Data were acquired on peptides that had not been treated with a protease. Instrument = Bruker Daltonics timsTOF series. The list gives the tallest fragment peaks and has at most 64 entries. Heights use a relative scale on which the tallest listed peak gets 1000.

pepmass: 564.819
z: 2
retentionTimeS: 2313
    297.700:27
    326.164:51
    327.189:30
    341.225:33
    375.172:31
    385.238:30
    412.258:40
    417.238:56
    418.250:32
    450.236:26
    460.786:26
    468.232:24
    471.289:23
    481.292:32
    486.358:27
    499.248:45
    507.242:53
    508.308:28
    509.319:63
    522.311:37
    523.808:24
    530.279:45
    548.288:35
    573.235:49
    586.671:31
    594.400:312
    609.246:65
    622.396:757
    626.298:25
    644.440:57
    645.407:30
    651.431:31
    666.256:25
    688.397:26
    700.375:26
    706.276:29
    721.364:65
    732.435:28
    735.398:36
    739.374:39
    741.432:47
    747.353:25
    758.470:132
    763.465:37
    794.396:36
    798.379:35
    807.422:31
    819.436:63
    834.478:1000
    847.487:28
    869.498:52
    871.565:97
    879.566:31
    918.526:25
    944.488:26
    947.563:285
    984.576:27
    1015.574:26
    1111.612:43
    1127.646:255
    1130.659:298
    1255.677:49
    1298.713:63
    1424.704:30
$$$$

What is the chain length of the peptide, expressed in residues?
Number of residues: 10.

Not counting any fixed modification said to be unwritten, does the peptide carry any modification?
The answer is no.

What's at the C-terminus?
Y (tyrosine).

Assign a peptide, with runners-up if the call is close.
- AIRAPLPDLY, probability 0.99

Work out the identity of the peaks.
b8 834.478
b6 622.396
a6 594.400
b9 947.563
b5 509.319
y4 507.242
internal LPD 326.164
b4 412.258
b3 341.225
y8 944.488

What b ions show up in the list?
b3, b4, b5, b6, b8 and b9.

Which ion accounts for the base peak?
m/z 834.478: b8, the first 8 residues (AIRAPLPD), charge 1+.

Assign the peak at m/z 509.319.
Identity of m/z 509.319: b5 - the first 5 residues (AIRAP), charge 1+.

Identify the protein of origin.
Probable ATP-dependent RNA helicase DDX17 (DDX17, Q92841), residues 66 to 75.